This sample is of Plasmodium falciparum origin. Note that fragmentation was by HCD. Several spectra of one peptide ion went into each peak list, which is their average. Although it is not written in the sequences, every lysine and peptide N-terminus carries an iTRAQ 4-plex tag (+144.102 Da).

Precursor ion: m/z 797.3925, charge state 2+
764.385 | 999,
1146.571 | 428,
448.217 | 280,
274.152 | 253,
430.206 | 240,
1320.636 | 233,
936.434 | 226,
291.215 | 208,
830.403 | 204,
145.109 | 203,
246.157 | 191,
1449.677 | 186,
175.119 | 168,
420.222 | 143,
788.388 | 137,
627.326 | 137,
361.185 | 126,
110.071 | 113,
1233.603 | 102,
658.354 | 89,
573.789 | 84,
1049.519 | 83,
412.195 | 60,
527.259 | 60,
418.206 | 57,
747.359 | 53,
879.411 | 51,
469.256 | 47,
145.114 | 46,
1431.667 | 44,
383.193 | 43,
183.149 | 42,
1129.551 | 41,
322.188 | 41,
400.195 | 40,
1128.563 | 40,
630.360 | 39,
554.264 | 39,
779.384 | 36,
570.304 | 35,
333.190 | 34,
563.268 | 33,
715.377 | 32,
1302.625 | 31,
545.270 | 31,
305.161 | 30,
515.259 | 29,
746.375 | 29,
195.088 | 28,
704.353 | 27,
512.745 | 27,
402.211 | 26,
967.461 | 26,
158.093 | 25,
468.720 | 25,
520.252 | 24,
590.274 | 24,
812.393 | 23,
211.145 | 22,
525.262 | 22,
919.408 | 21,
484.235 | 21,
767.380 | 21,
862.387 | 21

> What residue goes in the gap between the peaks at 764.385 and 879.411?
A gap of 115.026 fits aspartate (D), residue mass 115.027.

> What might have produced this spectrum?
ESSPIGDHGTFFR
How sure: very high, 99%

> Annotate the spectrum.
110.071 -> imm. H, 145.109 -> tag ion, 158.093 -> y1-NH3, 175.119 -> y1, 183.149 -> PI-CO internal, 195.088 -> HG internal, 211.145 -> PI internal, 246.157 -> a1, 274.152 -> b1, 305.161 -> y2-NH3, 322.188 -> y2, 333.190 -> a2, 361.185 -> b2, 383.193 -> PIGD internal, 420.222 -> a3, 430.206 -> b3-H2O, 448.217 -> b3, 468.720 -> y8++, 469.256 -> y3, 484.235 -> b8++, 512.745 -> b9++, 520.252 -> PIGDH internal, 525.262 -> y9++, 527.259 -> b4-H2O, 545.270 -> b4, 554.264 -> b10-H2O++, 563.268 -> b10++, 570.304 -> y4, 573.789 -> y10++, 627.326 -> y5, 630.360 -> a5, 658.354 -> b5, 715.377 -> b6, 746.375 -> y6-H2O, 747.359 -> y6-NH3, 764.385 -> y6, 788.388 -> precursor-H2O++, 812.393 -> b7-H2O, 830.403 -> b7, 862.387 -> y7-NH3, 879.411 -> y7, 919.408 -> y8-NH3, 936.434 -> y8, 967.461 -> b8, 1049.519 -> y9, 1128.563 -> y10-H2O, 1129.551 -> y10-NH3, 1146.571 -> y10, 1233.603 -> y11, 1302.625 -> y12-H2O, 1320.636 -> y12